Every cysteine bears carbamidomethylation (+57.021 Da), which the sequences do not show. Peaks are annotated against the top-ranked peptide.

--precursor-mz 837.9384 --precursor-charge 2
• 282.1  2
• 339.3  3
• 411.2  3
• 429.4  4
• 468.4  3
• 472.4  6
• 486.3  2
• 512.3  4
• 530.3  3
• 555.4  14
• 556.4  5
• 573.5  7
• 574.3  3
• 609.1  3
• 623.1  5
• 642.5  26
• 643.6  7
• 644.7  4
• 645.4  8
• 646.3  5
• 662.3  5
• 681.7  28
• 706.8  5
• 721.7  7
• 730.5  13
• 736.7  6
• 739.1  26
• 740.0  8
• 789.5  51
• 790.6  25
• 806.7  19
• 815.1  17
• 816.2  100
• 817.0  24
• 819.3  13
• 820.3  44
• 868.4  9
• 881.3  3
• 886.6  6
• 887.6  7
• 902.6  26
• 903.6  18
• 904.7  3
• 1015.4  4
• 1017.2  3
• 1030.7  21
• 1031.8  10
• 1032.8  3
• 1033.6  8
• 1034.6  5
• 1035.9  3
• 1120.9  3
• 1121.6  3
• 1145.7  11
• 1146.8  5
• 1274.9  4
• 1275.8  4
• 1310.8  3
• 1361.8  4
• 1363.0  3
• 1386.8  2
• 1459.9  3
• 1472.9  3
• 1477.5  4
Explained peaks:
* 555.4 = y5
* 642.5 = y6 +S
* 789.5 = y7 +F
* 902.6 = y8 +L
* 1030.7 = y9 +K
* 1145.7 = y10 +D
* 573.5 = y10++
* 1274.9 = y11 +E
* 1361.8 = y12 +S
* 681.7 = y12++
* 739.1 = y13++ +D
* 530.3 = b5
* 645.4 = b6 +D
* 886.6 = b8 +KL
* 1033.6 = b9 +F
* 512.3 = b5-H2O
* 868.4 = b8-H2O
* 1472.9 = a14
* 556.4 = y5 M+1
* 643.6 = y6 M+1
* 790.6 = y7 M+1
* 903.6 = y8 M+1
* 1031.8 = y9 M+1
* 1034.6 = b9 M+1
* 1146.8 = y10 M+1
* 1363.0 = y12 M+1
ID: TPDSEDKLFSPVIAR
Assignment confidence: 0.99
Alternatives: none in contention
Bonds covered: 9 of 14; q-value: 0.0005; Protein's organism: Homo sapiens; Neutral mass: 1673.862 Da; Order taken from the database: T1-P2, P11-R15

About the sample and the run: The sample derives from Homo sapiens. Recorded for this sample: strain: MCF-7; material: cells; extract: immunoprecipitate, in-gel trypsin digest. Enzyme used for proteolysis: trypsin. Fragment m/z values are accurate only to about 0.5.